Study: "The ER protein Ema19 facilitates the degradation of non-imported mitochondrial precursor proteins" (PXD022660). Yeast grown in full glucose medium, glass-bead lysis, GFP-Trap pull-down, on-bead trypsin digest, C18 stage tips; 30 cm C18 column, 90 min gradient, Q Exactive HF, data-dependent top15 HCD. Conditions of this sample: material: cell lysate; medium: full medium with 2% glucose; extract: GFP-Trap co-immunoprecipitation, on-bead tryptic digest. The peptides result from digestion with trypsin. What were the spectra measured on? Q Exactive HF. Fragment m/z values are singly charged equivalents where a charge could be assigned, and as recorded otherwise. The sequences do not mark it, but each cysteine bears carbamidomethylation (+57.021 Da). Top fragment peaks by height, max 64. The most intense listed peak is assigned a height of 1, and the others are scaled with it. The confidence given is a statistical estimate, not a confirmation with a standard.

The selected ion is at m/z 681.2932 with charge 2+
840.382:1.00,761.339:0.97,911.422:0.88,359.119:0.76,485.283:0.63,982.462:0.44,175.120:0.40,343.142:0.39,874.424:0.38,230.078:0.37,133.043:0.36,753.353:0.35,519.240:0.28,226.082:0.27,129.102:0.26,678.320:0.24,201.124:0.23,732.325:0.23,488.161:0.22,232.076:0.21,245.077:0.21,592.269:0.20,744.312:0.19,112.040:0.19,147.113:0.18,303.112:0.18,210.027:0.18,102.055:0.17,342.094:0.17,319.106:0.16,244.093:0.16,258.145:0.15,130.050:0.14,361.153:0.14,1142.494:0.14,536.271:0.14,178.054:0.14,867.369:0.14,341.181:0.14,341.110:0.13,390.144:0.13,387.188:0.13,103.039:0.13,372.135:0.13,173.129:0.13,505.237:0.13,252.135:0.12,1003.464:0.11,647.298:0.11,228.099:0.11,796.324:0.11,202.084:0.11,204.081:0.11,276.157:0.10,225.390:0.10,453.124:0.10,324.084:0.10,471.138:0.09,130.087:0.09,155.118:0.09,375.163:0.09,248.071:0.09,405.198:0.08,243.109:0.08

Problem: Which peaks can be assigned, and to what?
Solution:
- a1, 102.055
- y1-H2O, 129.102
- b1, 130.050
- y1-NH3, 130.087
- y1, 147.113
- b2-H2O, 226.082
- b2, 244.093
- y2-H2O, 258.145
- y2, 276.157
- b3-H2O, 341.110
- b3-NH3, 342.094
- b3, 359.119
- y3-H2O, 387.188
- y3, 405.198
- b4-NH3, 471.138
- b4, 488.161
- y4, 519.240
- y5, 647.298
- y6-NH3, 744.312
- y6, 761.339
- y7, 874.424
- y8, 1003.464

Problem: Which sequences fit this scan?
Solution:
- [+42.0106]-SNDEINQNEEK, 0.99

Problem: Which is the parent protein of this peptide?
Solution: tRNA (guanine(9)-N1)-methyltransferase (TRM10, Q12400, Saccharomyces cerevisiae), residues 2 to 12.

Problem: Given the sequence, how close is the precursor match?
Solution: m/z calculated: 681.2944. Resulting error: -1.8 ppm.